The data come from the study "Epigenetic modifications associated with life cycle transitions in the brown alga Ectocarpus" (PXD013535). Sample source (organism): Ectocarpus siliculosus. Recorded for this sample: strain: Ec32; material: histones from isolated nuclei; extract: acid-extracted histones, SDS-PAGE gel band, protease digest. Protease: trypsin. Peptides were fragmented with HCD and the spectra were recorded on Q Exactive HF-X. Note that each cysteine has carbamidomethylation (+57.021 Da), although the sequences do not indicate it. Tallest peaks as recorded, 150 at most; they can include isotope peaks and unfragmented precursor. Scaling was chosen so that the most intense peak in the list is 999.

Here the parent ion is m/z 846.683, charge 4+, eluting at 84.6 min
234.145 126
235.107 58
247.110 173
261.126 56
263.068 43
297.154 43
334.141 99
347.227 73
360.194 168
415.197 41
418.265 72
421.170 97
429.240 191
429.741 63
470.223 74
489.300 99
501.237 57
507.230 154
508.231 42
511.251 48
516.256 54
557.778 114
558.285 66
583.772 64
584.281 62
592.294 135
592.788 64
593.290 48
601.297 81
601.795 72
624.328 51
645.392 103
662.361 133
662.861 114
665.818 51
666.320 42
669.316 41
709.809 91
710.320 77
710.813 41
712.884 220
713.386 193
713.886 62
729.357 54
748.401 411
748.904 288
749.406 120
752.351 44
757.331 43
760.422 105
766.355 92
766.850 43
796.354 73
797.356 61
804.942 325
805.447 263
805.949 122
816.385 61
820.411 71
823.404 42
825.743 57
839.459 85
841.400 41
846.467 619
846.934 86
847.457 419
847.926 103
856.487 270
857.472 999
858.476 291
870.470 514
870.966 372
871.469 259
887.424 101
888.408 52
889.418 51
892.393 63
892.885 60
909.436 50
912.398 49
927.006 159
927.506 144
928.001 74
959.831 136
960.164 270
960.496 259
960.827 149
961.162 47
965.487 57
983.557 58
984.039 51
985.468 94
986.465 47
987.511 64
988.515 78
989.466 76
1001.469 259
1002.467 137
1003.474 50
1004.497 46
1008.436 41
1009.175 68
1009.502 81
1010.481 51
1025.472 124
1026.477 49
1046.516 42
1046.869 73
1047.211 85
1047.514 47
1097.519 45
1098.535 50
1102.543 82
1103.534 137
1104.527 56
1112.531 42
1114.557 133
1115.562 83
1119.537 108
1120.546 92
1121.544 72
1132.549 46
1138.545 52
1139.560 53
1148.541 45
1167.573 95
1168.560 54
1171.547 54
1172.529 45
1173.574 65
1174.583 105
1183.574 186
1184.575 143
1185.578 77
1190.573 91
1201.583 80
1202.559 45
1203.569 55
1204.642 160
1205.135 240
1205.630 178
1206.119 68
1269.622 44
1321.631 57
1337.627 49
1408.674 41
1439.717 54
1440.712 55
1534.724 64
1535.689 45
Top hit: VM[Oxidation]LM[Oxidation]PEDKPETDLIMIATGTGIAPYRSFVR
P(correct): 0.90
Monoisotopic mass: 3382.6975 Da; Share of listed intensity explained: 38%; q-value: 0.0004; Species: Ectocarpus siliculosus; Precursor neutral mass: 3382.703 Da
Annotated peaks:
  247.110 b(2)
  360.194 b(3)
  470.223 internal PEDK
  507.230 b(4)
  508.231 b(4) isotope
  662.361 y(12)++
  662.861 y(12)++ isotope
  709.809 b(12)++
  712.884 y(13)++
  713.386 y(13)++ isotope
  713.886 y(13)++ 2nd isotope
  748.401 y(14)++
  748.904 y(14)++ isotope
  749.406 y(14)++ 2nd isotope
  766.355 b(13)++
  766.850 b(13)++ isotope
  804.942 y(15)++
  805.447 y(15)++ isotope
  805.949 y(15)++ 2nd isotope
  870.470 y(16)++
  870.966 y(16)++ isotope
  871.469 y(16)++ 2nd isotope
  888.408 b(15)++
  927.006 y(17)++
  927.506 y(17)++ isotope
  928.001 y(17)++ 2nd isotope
  959.831 y(26)+++
  960.164 y(26)+++ isotope
  960.496 y(26)+++ 2nd isotope
  960.827 y(26)+++ 3rd isotope
  983.557 y(18)++
  1009.502 b(9)-CH4SO
  1138.545 b(21)++
  1202.559 b(10)
  1203.569 b(10) isotope
  1204.642 y(22)++
  1205.135 y(22)++ isotope
  1205.630 y(22)++ 2nd isotope